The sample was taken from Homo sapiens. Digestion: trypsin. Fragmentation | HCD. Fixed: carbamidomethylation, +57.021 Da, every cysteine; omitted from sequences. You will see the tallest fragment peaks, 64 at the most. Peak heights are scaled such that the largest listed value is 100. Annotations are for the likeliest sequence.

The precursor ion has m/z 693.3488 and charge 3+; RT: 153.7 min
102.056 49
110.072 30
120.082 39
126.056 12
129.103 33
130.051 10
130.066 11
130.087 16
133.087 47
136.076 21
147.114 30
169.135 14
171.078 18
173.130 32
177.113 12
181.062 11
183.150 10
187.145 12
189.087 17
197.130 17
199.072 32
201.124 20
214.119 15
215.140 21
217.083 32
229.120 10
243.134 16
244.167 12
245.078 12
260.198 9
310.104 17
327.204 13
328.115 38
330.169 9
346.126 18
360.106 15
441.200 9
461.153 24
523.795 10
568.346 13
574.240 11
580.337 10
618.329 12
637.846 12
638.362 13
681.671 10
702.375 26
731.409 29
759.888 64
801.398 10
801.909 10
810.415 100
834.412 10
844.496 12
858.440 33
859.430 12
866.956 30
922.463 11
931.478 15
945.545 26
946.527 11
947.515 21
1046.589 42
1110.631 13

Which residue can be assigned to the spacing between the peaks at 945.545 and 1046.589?
For a gap of 101.044, the match is threonine (T), with residue mass 101.048.

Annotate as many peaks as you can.
147.114 = y1 | 618.329 = y5 | 731.409 = y6 | 844.496 = y7 | 945.545 = y8 | 1046.589 = y9 | 523.795 = y9(2+) | 580.337 = y10(2+) | 702.375 = y12(2+) | 759.888 = y13(2+) | 810.415 = y14(2+) | 866.956 = y15(2+) | 931.478 = y16(2+) | 217.083 = b2 | 346.126 = b3 | 129.103 = y1-18 | 130.087 = y1-17 | 858.440 = y15-17(2+) | 199.072 = b2-18 | 328.115 = b3-18 | 441.200 = b4-18 | 102.056 = a1 | 189.087 = a2 | 187.145 = internal LT-28 | 197.130 = internal LT-18 | 201.124 = internal DI-28 | 215.140 = internal LT | 229.120 = internal DI | 243.134 = internal EL | 245.078 = internal DE | 330.169 = internal SEL | 360.106 = internal DED | 461.153 = internal TDED

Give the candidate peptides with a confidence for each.
#1 ESELTDEDITTILERGEK | 0.99

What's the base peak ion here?
Peak m/z 810.415 -> y14(2+): the last 14 residues (TDEDITTILERGEK), charge 2+.

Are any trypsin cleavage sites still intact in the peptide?
Cleavage did not occur after R15; the total is 1.

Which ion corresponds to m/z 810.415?
m/z 810.415 is due to y14(2+), that is, the last 14 residues (TDEDITTILERGEK), charge 2+.